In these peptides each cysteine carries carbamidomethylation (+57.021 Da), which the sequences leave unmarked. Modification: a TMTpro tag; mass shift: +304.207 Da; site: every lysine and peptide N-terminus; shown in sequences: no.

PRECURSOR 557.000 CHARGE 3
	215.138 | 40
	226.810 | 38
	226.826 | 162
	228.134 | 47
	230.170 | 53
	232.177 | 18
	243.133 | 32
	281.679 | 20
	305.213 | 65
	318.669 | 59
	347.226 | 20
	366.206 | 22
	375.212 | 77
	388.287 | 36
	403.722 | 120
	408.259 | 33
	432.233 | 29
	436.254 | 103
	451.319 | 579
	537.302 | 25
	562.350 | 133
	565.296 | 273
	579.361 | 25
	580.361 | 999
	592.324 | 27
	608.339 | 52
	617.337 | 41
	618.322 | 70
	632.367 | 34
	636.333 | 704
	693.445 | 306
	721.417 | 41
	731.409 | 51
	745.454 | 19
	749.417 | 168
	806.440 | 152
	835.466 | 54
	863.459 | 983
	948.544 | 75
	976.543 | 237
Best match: MEALGGLIEK, almost certain, 99%
Matched intensity: 87%
Cleavages seen: 9 of 9
From protein: Methyl-accepting transducer domain-containing protein (B9G79_17005, A0A1Z3NCH8)
Organism: Bdellovibrio bacteriovorus
Measured neutral mass: 1667.978 Da
Explained peaks:
- 215.14: internal IE-28
- 228.13: internal LGG
- 243.13: internal IE
- 281.68: y2-18^2+
- 305.21: whole tag
- 347.23: y3^2+
- 408.26: a1
- 436.25: b1
- 451.32: y1
- 537.30: a2
- 562.35: y2-18
- 565.30: b2
- 580.36: y2
- 608.34: a3
- 618.32: b3-18
- 636.33: b3
- 693.45: y3
- 721.42: a4
- 731.41: b4-18
- 749.42: b4
- 806.44: b5
- 835.47: a6
- 863.46: b6
- 948.54: a7
- 976.54: b7

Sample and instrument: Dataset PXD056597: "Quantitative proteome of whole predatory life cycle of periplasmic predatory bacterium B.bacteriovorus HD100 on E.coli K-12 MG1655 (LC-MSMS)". Source species: Bdellovibrio bacteriovorus HD100. Experimental condition: strain: HD100 and K-12 MG1655; material: cell pellet; genotype: wild type; medium: Ca/HEPES buffer. Protein cleavage by trypsin. Instrument = Orbitrap Fusion Lumos.